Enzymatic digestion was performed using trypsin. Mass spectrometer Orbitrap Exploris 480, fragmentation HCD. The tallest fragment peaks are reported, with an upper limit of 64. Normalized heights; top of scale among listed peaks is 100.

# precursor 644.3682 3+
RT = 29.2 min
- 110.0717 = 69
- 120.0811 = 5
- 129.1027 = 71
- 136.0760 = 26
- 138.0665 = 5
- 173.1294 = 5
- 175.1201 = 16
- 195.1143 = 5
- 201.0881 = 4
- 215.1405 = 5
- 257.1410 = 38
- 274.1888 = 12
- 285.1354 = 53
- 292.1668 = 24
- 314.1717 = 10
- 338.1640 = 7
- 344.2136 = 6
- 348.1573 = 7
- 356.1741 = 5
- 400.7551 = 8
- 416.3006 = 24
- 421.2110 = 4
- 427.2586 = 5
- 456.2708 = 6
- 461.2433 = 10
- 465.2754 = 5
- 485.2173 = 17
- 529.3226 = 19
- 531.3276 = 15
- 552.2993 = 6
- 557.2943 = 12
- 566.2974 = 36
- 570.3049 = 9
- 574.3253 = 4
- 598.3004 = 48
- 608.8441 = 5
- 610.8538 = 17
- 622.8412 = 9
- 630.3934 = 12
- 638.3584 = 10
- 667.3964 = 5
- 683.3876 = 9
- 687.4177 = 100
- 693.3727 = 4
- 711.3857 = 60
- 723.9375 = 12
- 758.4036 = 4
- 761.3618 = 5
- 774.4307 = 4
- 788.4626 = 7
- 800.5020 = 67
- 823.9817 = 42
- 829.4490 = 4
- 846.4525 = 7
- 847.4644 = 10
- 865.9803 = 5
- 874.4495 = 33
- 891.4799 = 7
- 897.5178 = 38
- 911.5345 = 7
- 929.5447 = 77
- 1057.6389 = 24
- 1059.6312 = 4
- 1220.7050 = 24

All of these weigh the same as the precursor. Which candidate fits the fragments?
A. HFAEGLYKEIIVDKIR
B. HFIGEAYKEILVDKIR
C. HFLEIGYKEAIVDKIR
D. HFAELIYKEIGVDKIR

Candidate D, HFAELIYKEIGVDKIR. Matched ions (b and y): 12 for A, 8 for B, 8 for C and 28 for D.

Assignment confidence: secure
Marked peaks:
immonium H	110.0717
immonium F	120.0811
immonium Y	136.0760
y1	175.1201
int AE	201.0881
a2	257.1410
b2	285.1354
int YK	292.1668
int AEL	314.1717
b3-H2O	338.1640
y6^2	344.2136
int FAE	348.1573
b3	356.1741
y7^2	400.7551
y3	416.3006
int YKE	421.2110
int AELI	427.2586
y8-H2O^2	456.2708
int FAEL	461.2433
y8^2	465.2754
b4	485.2173
y9^2	529.3226
y4	531.3276
b9-H2O^2	557.2943
b9^2	566.2974
a5	570.3049
b5	598.3004
y10^2	610.8538
b10^2	622.8412
y5	630.3934
precursor-H2O^3	638.3584
y11^2	667.3964
a6	683.3876
y6	687.4177
b6-H2O	693.3727
b6	711.3857
y12^2	723.9375
b13^2	758.4036
y13^2	788.4626
y7	800.5020
y14^2	823.9817
a7	846.4525
b7	874.4495
y15^2	897.5178
y8-H2O	911.5345
y8	929.5447
y9	1057.6389
y10	1220.7050